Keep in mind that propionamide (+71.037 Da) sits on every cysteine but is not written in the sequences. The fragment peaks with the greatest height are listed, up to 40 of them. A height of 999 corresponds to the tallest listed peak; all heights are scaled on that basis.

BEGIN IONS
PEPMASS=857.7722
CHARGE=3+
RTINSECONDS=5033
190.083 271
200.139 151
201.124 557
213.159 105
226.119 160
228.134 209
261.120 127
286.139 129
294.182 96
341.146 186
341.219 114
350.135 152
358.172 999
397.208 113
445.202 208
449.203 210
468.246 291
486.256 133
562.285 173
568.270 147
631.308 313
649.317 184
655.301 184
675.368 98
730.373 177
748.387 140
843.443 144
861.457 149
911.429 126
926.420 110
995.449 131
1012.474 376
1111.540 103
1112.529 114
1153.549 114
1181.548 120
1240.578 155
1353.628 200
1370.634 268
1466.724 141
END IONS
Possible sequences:
#1 SIVDAYVLLNLGDSVTTDHISPAGN: very high
Modified residues: none
Share of listed intensity explained: 77%
Neutral mass: 2570.295 Da
Cleavage: one end was not made by the enzyme
Residues the ladder does not order: S1-I2, V3-A5, L8-L11, G12-S14, T17-I20, G24-N25
Annotated peaks:
- y2, 190.083
- int(LN-CO), 200.139
- b2, 201.124
- int(IV), 213.159
- int(PAG), 226.119
- int(LN), 228.134
- y3, 261.120
- int(VDA), 286.139
- y4-NH3, 341.146
- int(LLN), 341.219
- int(DAY), 350.135
- y4, 358.172
- b4-H2O, 397.208
- y5, 445.202
- int(VDAY), 449.203
- b5-H2O, 468.246
- b5, 486.256
- b6-H2O, 631.308
- b6, 649.317
- b7-H2O, 730.373
- b7, 748.387
- y9, 911.429
- y10-NH3, 995.449
- y10, 1012.474
- y11, 1111.540
- y12-NH3, 1181.548
- y14, 1370.634

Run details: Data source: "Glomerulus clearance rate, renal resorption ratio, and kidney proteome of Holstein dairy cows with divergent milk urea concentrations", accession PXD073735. This one is from Bos taurus. Experimental condition: strain: German Holstein; material: kidney cortex and medulla; medium: total mixed ration, 15% crude protein. The sample was digested using trypsin. Spectrometer: Q Exactive HF.